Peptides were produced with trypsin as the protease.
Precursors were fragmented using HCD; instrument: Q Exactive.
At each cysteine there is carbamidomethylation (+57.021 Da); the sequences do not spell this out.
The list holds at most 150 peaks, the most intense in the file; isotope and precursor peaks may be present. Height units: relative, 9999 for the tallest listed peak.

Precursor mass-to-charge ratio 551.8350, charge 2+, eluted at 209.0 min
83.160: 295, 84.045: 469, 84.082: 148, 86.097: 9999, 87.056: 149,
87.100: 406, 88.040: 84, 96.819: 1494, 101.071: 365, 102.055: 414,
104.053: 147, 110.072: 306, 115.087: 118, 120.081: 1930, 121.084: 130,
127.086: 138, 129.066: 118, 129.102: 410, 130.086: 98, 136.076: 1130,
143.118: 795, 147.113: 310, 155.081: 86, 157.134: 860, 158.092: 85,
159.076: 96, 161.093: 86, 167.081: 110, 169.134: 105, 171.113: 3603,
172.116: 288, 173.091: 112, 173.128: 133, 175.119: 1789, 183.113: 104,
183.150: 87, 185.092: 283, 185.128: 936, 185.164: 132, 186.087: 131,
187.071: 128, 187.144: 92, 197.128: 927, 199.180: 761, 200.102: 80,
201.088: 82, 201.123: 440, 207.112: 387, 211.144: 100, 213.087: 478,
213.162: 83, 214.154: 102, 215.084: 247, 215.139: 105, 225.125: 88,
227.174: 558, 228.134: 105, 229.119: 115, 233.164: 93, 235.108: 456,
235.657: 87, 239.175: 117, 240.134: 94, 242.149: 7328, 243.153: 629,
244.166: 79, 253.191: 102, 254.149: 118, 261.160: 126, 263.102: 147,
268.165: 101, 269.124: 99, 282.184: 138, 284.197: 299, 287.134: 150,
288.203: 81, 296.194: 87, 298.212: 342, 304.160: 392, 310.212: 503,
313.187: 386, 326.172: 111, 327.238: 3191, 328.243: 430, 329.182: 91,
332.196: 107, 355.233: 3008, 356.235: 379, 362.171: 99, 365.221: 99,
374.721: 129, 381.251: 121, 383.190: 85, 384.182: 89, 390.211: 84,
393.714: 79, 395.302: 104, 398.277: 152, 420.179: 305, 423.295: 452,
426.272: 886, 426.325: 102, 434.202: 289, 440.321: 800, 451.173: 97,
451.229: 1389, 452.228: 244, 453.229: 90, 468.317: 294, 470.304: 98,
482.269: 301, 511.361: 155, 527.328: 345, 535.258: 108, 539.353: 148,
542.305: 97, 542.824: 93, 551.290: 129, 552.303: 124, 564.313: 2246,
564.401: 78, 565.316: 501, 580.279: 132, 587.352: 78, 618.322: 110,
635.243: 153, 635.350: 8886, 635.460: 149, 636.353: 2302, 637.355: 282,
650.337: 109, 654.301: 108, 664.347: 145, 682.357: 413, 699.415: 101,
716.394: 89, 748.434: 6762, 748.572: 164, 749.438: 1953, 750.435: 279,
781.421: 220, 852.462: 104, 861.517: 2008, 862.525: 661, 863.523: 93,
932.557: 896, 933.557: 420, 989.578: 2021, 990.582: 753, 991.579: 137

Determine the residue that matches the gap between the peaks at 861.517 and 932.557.
Spacing 71.040 -> alanine (A), residue mass 71.037.

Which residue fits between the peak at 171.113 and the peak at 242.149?
gap=71.036; residue=alanine (A); residue mass=71.037

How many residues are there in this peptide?
It contains 10 residues.

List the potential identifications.
LGALIALFER
Confidence: 99%

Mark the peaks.
84.045 -> immonium E-H2O; 86.097 -> immonium L/I; 87.100 -> immonium L/I iso1; 101.071 -> int(GA-CO); 102.055 -> immonium E; 120.081 -> immonium F; 121.084 -> immonium F iso1; 129.066 -> int(GA); 143.118 -> a2; 157.134 -> int(AL-CO); 158.092 -> y1-NH3; 171.113 -> b2; 172.116 -> b2 iso1; 175.119 -> y1; 185.128 -> int(AL); 199.180 -> int(LI-CO); 214.154 -> a3; 227.174 -> int(LI); 233.164 -> int(LF-CO); 242.149 -> b3; 243.153 -> b3 iso1; 261.160 -> int(LF); 287.134 -> y2-NH3; 298.212 -> int(ALI); 304.160 -> y2; 327.238 -> a4; 328.243 -> a4 iso1; 332.196 -> int(ALF); 355.233 -> b4; 356.235 -> b4 iso1; 374.721 -> y6(2+); 434.202 -> y3-NH3; 440.321 -> a5; 451.229 -> y3; 452.228 -> y3 iso1; 453.229 -> y3 iso2; 468.317 -> b5; 511.361 -> a6; 539.353 -> b6; 542.824 -> p-H2O(2+); 564.313 -> y4; 565.316 -> y4 iso1; 618.322 -> y5-NH3; 635.350 -> y5; 636.353 -> y5 iso1; 637.355 -> y5 iso2; 748.434 -> y6; 749.438 -> y6 iso1; 750.435 -> y6 iso2; 861.517 -> y7; 862.525 -> y7 iso1; 863.523 -> y7 iso2; 932.557 -> y8; 933.557 -> y8 iso1; 989.578 -> y9; 990.582 -> y9 iso1; 991.579 -> y9 iso2